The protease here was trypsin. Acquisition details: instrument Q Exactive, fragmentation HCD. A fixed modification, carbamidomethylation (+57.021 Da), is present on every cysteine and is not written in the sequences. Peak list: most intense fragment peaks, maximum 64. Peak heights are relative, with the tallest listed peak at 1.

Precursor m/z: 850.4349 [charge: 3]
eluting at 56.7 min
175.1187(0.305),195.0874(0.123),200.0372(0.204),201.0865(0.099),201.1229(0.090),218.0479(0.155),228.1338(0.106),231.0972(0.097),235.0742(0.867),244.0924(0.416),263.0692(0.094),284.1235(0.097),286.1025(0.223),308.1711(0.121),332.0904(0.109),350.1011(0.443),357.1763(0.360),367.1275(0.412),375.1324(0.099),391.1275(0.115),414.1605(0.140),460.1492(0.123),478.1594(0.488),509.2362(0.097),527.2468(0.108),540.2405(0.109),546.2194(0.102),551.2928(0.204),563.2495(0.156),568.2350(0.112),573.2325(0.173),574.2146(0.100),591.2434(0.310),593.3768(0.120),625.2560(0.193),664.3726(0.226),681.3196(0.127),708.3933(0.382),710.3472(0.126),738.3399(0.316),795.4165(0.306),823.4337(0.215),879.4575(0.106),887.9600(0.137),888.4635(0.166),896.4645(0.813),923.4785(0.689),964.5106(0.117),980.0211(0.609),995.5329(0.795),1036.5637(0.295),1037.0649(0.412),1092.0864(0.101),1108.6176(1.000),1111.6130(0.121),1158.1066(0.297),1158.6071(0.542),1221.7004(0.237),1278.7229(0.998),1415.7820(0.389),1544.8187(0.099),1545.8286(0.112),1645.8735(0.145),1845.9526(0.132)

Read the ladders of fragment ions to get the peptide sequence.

For precursor m/z 850.4349 and charge 3+: neutral mass 2548.283 Da.

With water plus a proton (19.018) as the starting point, the y ladder from the C-terminus reads:
y1 175.1187: +156.1009 = R
y(n) 551.2928: +376.1741 = a gap that this step does not resolve
y(n) 664.3726: +113.0798 = L/I
y(n) 795.4165: +131.0439 = M
y(n) 896.4645: +101.0480 = T
y(n) 995.5329: +99.0684 = V
y(n) 1108.6176: +113.0847 = L/I
y(n) 1221.7004: +113.0828 = L/I
y(n) 1278.7229: +57.0225 = G
y(n) 1415.7820: +137.0591 = H
y(n) 1544.8187: +129.0367 = E
y(n) 1645.8735: +101.0548 = T
y(n) 1845.9526: +200.0791 = a gap, perhaps A + E
Gap between the last y ion and the whole peptide (MH+): 703.34 = a gap that this step does not resolve

Start at 1.007 (a proton) and follow the b series from the N-terminus:
b2 235.0742: +234.0669 = a gap, perhaps M(+15.99) + S
b3 350.1011: +115.0269 = D
b4 478.1594: +128.0583 = Q
b5 591.2434: +113.0840 = L/I

b 591.2434 plus y 1845.9526 differs from the neutral mass plus two protons by 113.10 = L/I

Partial sequence: {234.0669}DQLL{200.0791}TEHGLLVTML{376.1741}R. L = Leu or Ile.

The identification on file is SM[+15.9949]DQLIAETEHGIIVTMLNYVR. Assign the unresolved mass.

Gap 234.0669 -> SM[+15.9949] (234.067)
Gap 200.0791 -> AE (200.080)
Gap 376.1741 -> NYV (376.175)
The whole peptide comes to 2548.267 Da, against 2548.283 measured.

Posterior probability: 90%
Fragment annotation: {"y1": 175.12, "HG internal": 195.09, "AE internal": 201.09, "VT internal": 201.12, "LN internal": 228.13, "ET internal": 231.10, "b2": 235.07, "DQ internal": 244.09, "M[+15.9949]D internal": 263.07, "b3-64": 286.10, "HGI internal": 308.17, "b3-18": 332.09, "b3": 350.10, "DQL internal": 357.18, "M[+15.9949]DQ internal": 391.13, "b4-64": 414.16, "b4-18": 460.15, "b4": 478.16, "b5-64": 527.25, "y4": 551.29, "a5": 563.25, "b5-18": 573.23, "b5-17": 574.21, "b5": 591.24, "y5": 664.37, "y12^2": 708.39, "y6": 795.42, "y14^2": 823.43, "y15^2": 887.96, "y15^2 iso1": 888.46, "y7": 896.46, "y16^2": 923.48, "y17^2": 980.02, "y8": 995.53, "y18^2": 1036.56, "y18^2 iso1": 1037.06, "y19-17^2": 1092.09, "y9": 1108.62, "y20^2": 1158.11, "y20^2 iso1": 1158.61, "y10": 1221.70, "y11": 1278.72, "y12": 1415.78, "y13": 1544.82, "y13 iso1": 1545.83, "y14": 1645.87, "y16": 1845.95}